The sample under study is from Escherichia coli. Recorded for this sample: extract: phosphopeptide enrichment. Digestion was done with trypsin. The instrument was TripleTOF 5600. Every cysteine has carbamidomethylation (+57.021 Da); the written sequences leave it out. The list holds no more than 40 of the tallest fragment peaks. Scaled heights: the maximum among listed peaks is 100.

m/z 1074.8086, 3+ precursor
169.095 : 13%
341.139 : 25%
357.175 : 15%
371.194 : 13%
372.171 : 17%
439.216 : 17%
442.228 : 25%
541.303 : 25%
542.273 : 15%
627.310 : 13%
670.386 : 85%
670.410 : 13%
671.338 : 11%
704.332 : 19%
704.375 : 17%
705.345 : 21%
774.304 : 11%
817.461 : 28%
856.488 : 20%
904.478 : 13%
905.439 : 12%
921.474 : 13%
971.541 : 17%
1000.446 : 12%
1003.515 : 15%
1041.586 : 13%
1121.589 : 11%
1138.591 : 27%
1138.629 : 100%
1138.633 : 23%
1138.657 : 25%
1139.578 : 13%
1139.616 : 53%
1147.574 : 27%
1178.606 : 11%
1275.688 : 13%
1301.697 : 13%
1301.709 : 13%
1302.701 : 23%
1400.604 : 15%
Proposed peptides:
1) QDIVFAGGGEELCWEMACEFDAMGALSTK, 0.60
Peaks accounted for:
mz,ion
1400.60,y13
357.18,b3
439.22,b4-NH3